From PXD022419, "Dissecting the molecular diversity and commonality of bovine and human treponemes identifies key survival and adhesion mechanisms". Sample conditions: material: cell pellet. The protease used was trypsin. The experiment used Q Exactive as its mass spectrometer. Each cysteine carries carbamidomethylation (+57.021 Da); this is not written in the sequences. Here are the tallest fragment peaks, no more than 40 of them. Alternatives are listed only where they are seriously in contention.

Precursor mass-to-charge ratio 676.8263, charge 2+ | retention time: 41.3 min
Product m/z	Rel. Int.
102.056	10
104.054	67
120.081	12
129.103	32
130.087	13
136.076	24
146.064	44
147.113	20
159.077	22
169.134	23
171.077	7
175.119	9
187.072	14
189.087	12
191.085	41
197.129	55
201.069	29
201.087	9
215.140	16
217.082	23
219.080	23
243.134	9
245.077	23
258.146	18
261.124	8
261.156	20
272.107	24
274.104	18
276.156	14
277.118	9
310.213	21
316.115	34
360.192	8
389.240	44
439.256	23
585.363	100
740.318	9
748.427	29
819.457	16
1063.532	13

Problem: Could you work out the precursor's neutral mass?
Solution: The calculation (m/z − 1.00728) × 2 returns 1351.638 Da.

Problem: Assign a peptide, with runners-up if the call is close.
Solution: MSADEAYPVIEK
Confidence: high
Alternative assignments: nothing close

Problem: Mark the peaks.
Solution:
| m/z | ion |
|---|---|
| 147.113 | y1 +K |
| 276.156 | y2 +E |
| 389.240 | y3 +I |
| 585.363 | y5 +PV |
| 748.427 | y6 +Y |
| 819.457 | y7 +A |
| 1063.532 | y9 +DE |
| 219.080 | b2 +MS |
| 129.103 | y1-H2O |
| 130.087 | y1-NH3 |
| 258.146 | y2-H2O |
| 201.069 | b2-H2O |
| 272.107 | b3-H2O |
| 191.085 | a2 |
| 159.077 | internal-SA |
| 169.134 | internal-PV-CO |
| 187.072 | internal-AD |
| 197.129 | internal-PV |
| 201.087 | internal-EA |
| 215.140 | internal-IE-CO |
| 217.082 | internal-DE-CO |
| 243.134 | internal-IE |
| 245.077 | internal-DE |
| 261.124 | internal-YP |
| 274.104 | internal-SAD |
| 310.213 | internal-PVI |
| 316.115 | internal-ADE |
| 360.192 | internal-YPV |
| 439.256 | internal-PVIE |
| 102.056 | immonium E |
| 104.054 | immonium M |
| 136.076 | immonium Y |